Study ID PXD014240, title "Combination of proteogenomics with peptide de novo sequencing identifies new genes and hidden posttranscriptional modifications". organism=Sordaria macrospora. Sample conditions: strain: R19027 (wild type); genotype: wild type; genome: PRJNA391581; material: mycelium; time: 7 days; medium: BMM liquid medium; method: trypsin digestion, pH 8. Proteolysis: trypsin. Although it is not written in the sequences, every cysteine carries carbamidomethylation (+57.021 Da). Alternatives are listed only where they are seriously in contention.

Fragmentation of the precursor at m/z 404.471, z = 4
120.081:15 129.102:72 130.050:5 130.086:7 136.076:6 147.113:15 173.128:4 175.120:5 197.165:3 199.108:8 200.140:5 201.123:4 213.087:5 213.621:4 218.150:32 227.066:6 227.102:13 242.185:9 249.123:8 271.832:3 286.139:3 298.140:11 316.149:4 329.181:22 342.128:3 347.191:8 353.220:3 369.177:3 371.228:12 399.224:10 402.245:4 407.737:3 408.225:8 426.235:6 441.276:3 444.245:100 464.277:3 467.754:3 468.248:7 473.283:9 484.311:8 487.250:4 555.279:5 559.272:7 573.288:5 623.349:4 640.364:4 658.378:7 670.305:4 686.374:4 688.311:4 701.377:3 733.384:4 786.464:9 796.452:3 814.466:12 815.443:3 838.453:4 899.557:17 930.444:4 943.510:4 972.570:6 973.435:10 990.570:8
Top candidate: IKEIKDSLEDPEAK (confidence 0.99)
PTMs: none | Elemental formula: C70H119N17O26 | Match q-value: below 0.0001 | Protein's organism: Sordaria macrospora | Order not shown by the fragments: I1-K2, K5-S7
Peak assignments:
120.081 15 ?
129.102 72 y1-H2O
130.050 5 ?
130.086 7 y1-NH3
136.076 6 ?
147.113 15 y1
173.128 4 ?
175.120 5 ?
197.165 3 ?
199.108 8 PE-CO internal
200.140 5 y2-H2O
201.123 4 y2-NH3
213.087 5 DP internal
213.621 4 y4-H2O 2+
218.150 32 y2
227.066 6 ?
227.102 13 PE internal
242.185 9 b2
249.123 8 ?
271.832 3 ?
286.139 3 ?
298.140 11 PEA internal
316.149 4 DSL internal
329.181 22 y3-H2O
342.128 3 EDP internal
347.191 8 y3
353.220 3 b3-H2O
369.177 3 ?
371.228 12 b3
399.224 10 b7-NH3 2+
402.245 4 ?
407.737 3 b7 2+
408.225 8 ?
426.235 6 y4-H2O
441.276 3 ?
444.245 100 y4
464.277 3 b8 2+
467.754 3 ?
468.248 7 ?
473.283 9 ?
484.311 8 b4
487.250 4 ?
555.279 5 ?
559.272 7 y5
573.288 5 ?
623.349 4 ?
640.364 4 ?
658.378 7 ?
670.305 4 y6-H2O
686.374 4 ?
688.311 4 y6
701.377 3 ?
733.384 4 ?
786.464 9 ?
796.452 3 b7-H2O
814.466 12 b7
815.443 3 ?
838.453 4 ?
899.557 17 ?
930.444 4 ?
943.510 4 ?
972.570 6 ?
973.435 10 ?
990.570 8 ?